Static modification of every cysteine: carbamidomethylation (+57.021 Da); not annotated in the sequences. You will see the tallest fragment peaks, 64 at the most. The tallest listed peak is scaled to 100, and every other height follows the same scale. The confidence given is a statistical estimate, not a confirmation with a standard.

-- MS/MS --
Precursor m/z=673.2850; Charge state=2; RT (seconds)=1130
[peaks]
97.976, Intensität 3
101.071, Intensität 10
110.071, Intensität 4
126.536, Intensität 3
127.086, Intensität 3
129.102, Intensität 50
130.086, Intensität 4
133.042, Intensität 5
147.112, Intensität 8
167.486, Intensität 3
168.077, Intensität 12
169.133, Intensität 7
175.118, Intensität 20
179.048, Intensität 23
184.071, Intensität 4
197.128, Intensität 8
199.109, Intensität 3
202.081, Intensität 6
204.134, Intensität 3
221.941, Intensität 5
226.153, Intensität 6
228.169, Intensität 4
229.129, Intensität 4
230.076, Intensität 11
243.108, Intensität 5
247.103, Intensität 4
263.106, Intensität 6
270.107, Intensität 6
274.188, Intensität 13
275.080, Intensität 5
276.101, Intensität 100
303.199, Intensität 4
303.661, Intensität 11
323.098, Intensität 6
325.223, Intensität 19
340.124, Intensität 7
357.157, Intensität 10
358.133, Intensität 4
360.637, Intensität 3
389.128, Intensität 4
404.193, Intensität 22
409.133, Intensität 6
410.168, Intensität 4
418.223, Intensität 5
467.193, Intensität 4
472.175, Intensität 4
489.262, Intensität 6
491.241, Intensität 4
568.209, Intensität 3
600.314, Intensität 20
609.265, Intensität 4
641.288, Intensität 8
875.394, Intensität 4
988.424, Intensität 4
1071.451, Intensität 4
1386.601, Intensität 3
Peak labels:
179.05: y1
276.10: y2
404.19: y3
600.31: y5
988.42: y8
230.08: b2
358.13: b3
472.18: b4
340.12: b3-H2O
568.21: b5-H2O
202.08: a2
325.22: int PVK
357.16: int CPV
101.07: imm Q
133.04: imm C(cam)
Peptide: NDQNNCPVKPC
Estimated confidence: 0.99
Other candidates: none
Calculated monoisotopic mass: 1344.5551 Da; Protein match: Pericentriolar material 1 protein (PCM1, Q15154); Residues: 1862-1872; Organism: Homo sapiens; Observed mass: 1344.555 Da; Cleavage: one end was not made by the enzyme; Residues the ladder does not order: N1-D2, N5-C6, P7-V8

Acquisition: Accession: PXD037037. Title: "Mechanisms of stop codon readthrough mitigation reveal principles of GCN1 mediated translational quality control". Species listed for the study: Caenorhabditis elegans and Homo sapiens. Proteins were subjected to digestion with trypsin. The fragmentation method was HCD, and the measurements were made on Q Exactive HF.